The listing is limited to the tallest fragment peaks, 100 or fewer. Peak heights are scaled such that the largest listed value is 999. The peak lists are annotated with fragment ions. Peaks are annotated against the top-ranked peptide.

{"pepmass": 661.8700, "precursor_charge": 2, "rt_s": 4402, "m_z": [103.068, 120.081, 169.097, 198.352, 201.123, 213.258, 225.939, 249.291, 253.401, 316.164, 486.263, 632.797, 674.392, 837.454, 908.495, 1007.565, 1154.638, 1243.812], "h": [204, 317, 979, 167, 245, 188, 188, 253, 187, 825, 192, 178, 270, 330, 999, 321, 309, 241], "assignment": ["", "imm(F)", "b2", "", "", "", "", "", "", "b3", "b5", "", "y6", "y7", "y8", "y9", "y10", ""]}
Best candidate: (+26.02)-AAFVAYALAFPR (40%)

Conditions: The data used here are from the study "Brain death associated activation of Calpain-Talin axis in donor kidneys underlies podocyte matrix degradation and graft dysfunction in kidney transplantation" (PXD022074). Taxonomy: Homo sapiens. Experimental condition: run type: fraction series; material: kidney cortex biopsy, pooled; fraction: gel slice 13. Digestion of the proteins employed trypsin. Instrument of acquisition: Q Exactive HF.